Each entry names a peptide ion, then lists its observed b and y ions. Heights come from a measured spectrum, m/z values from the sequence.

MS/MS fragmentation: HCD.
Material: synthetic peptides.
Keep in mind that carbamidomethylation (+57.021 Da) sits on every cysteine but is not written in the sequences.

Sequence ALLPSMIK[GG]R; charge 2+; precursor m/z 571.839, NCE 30
175.119 ... 40 (y1)
185.128 ... 340 (b2)
298.213 ... 60 (b3)
374.710 ... 10 (y5^2)
417.257 ... 30 (y2)
423.237 ... 899 (y6^2)
479.779 ... 170 (y7^2)
530.341 ... 60 (y3)
661.381 ... 80 (y4)
748.413 ... 190 (y5)
845.466 ... 999 (y6)
958.550 ... 70 (y7)

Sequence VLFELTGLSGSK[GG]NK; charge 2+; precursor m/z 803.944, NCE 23
147.113 ... 60 (y1)
213.160 ... 250 (b2)
261.156 ... 200 (y2)
360.228 ... 110 (b3)
489.271 ... 310 (b4)
503.294 ... 160 (y3)
590.326 ... 130 (y4)
602.355 ... 270 (b5)
624.333 ... 90 (y11^2)
647.347 ... 490 (y5)
697.867 ... 709 (y12^2)
703.403 ... 190 (b6)
734.379 ... 839 (y6)
754.409 ... 120 (y13^2)
760.424 ... 170 (b7)
847.463 ... 260 (y7)
873.508 ... 280 (b8)
904.485 ... 949 (y8)
960.540 ... 150 (b9)
1005.532 ... 999 (y9)
1118.616 ... 370 (y10)
1247.659 ... 200 (y11)
1346.731 ... 70 (b12)
1394.727 ... 130 (y12)
1460.774 ... 30 (b13)

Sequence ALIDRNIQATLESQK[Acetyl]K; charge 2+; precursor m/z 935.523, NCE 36
147.113 ... 200 (y1)
317.218 ... 999 (y2)
532.309 ... 420 (y4)
661.352 ... 120 (y5)
683.383 ... 170 (b6)
796.468 ... 180 (b7)
924.526 ... 150 (b8)
946.520 ... 120 (y8)
995.563 ... 210 (b9)
1096.611 ... 360 (b10)
1209.695 ... 330 (b11)
1338.738 ... 639 (b12)
1425.770 ... 170 (b13)
1553.828 ... 170 (b14)

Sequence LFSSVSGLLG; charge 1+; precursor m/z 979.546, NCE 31
189.123 ... 384 (y2)
261.160 ... 999 (b2)
348.192 ... 549 (b3)
435.224 ... 373 (b4)
446.261 ... 187 (y5)
534.292 ... 209 (b5)
621.324 ... 165 (b6)
678.346 ... 560 (b7)
791.430 ... 680 (b8)
904.514 ... 230 (b9)

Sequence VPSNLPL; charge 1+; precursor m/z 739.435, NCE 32
197.128 ... 130 (b2)
229.155 ... 500 (y2)
284.160 ... 60 (b3)
342.239 ... 60 (y3)
398.203 ... 749 (b4)
511.287 ... 999 (b5)
608.340 ... 50 (b6)
640.366 ... 110 (y6)

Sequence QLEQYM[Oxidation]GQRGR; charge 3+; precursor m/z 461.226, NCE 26
175.119 ... 190 (y1)
242.150 ... 80 (b2)
287.164 ... 190 (y5^2)
360.682 ... 220 (y6^2)
371.193 ... 60 (b3)
442.214 ... 739 (y7^2)
506.243 ... 659 (y8^2)
570.764 ... 999 (y9^2)

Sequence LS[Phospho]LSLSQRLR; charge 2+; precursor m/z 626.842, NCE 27
175.119 ... 509 (y1)
288.203 ... 120 (y2)
330.201 ... 70 (y5^2)
386.743 ... 90 (y6^2)
430.259 ... 300 (y7^2)
444.304 ... 40 (y3)
486.801 ... 999 (y8^2)
570.300 ... 160 (y9^2)
572.363 ... 60 (y4)
659.395 ... 100 (y5)
859.511 ... 70 (y7)
965.482 ... 50 (b8)

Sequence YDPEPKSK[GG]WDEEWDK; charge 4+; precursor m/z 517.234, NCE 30
147.113 ... 140 (y1)
262.140 ... 140 (y2)
279.098 ... 300 (b2)
448.219 ... 180 (y3)
505.193 ... 20 (b4)
521.248 ... 90 (y11^3)
577.262 ... 130 (y4)
596.613 ... 589 (y13^3)
634.955 ... 40 (y14^3)
668.794 ... 30 (y9^2)
706.304 ... 170 (y5)
732.841 ... 70 (y10^2)
781.368 ... 999 (y11^2)
821.331 ... 160 (y6)
845.889 ... 60 (y12^2)
894.415 ... 20 (y13^2)
1007.411 ... 70 (y7)
1336.580 ... 20 (y9)

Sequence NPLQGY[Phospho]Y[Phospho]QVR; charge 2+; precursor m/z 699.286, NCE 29
175.119 ... 150 (y1)
212.103 ... 190 (b2)
274.187 ... 30 (y2)
325.187 ... 300 (b3)
453.246 ... 110 (b4)
473.167 ... 30 (y6^2)
537.196 ... 50 (y7^2)
593.738 ... 150 (y8^2)
642.265 ... 519 (y9^2)
645.276 ... 40 (y4)
888.305 ... 40 (y5)
945.327 ... 999 (y6)
1073.385 ... 30 (y7)
1186.469 ... 110 (y8)

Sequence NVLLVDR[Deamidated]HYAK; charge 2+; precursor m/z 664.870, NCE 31
147.113 ... 60 (y1)
214.119 ... 999 (b2)
218.150 ... 80 (y2)
327.203 ... 769 (b3)
381.213 ... 110 (y3)
440.287 ... 170 (b4)
445.230 ... 50 (y7^2)
501.772 ... 50 (y8^2)
518.272 ... 809 (y4)
539.355 ... 40 (b5)
558.314 ... 150 (y9^2)
607.848 ... 10 (y10^2)
654.382 ... 20 (b6)
675.357 ... 90 (y5)
790.384 ... 190 (y6)
889.453 ... 310 (y7)
1002.537 ... 260 (y8)
1115.621 ... 230 (y9)

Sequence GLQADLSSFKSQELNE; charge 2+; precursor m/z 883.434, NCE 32
148.060 ... 110 (y1)
171.113 ... 500 (b2)
262.103 ... 909 (y2)
299.171 ... 999 (b3)
370.208 ... 210 (b4)
375.187 ... 180 (y3)
485.235 ... 360 (b5)
598.320 ... 280 (b6)
847.416 ... 350 (y7)
994.484 ... 290 (y8)
1081.516 ... 250 (y9)
1168.548 ... 659 (y10)
1281.632 ... 250 (y11)
1391.680 ... 300 (b13)
1396.659 ... 300 (y12)
1467.696 ... 260 (y13)
1504.764 ... 160 (b14)

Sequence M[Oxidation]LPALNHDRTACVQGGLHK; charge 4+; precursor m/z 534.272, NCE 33
147.113 ... 200 (y1)
256.153 ... 10 (y5^2)
261.127 ... 160 (b2)
284.172 ... 180 (y2)
449.732 ... 10 (y8^2)
454.277 ... 30 (y4)
493.581 ... 30 (y13^3)
511.299 ... 340 (y5)
531.595 ... 40 (y14^3)
583.293 ... 30 (b10^2)
592.969 ... 110 (y16^3)
613.825 ... 70 (y11^2)
618.811 ... 50 (b11^2)
625.320 ... 999 (y17^3)
639.357 ... 110 (y6)
663.015 ... 30 (y18^3)
671.338 ... 120 (y12^2)
698.827 ... 30 (b12^2)
738.426 ... 40 (y7)
739.868 ... 290 (y13^2)
748.361 ... 20 (b13^2)
796.889 ... 240 (y14^2)
853.431 ... 230 (y15^2)
888.950 ... 120 (y16^2)
898.456 ... 30 (y8)

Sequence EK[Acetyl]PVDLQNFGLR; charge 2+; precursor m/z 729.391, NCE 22
175.119 ... 20 (y1)
300.155 ... 440 (b2)
345.224 ... 60 (y3)
492.293 ... 30 (y4)
496.277 ... 30 (b4)
579.817 ... 969 (y10^2)
606.336 ... 70 (y5)
611.304 ... 10 (b5)
664.870 ... 30 (y11^2)
724.388 ... 20 (b6)
734.394 ... 110 (y6)
847.478 ... 90 (y7)
962.505 ... 170 (y8)
1061.574 ... 20 (y9)
1158.627 ... 999 (y10)

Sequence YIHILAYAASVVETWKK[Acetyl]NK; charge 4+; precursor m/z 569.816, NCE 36
147.113 ... 270 (y1)
414.214 ... 839 (b3)
431.261 ... 639 (y3)
473.263 ... 150 (b8^2)
488.267 ... 140 (y7^2)
527.298 ... 599 (b4)
537.801 ... 869 (y8^2)
587.335 ... 200 (y9^2)
630.851 ... 599 (y10^2)
640.382 ... 150 (b5)
666.370 ... 270 (y11^2)
701.888 ... 210 (y12^2)
711.419 ... 999 (b6)
745.436 ... 200 (y5)
846.483 ... 609 (y6)
874.482 ... 250 (b7)
975.526 ... 839 (y7)
1074.594 ... 649 (y8)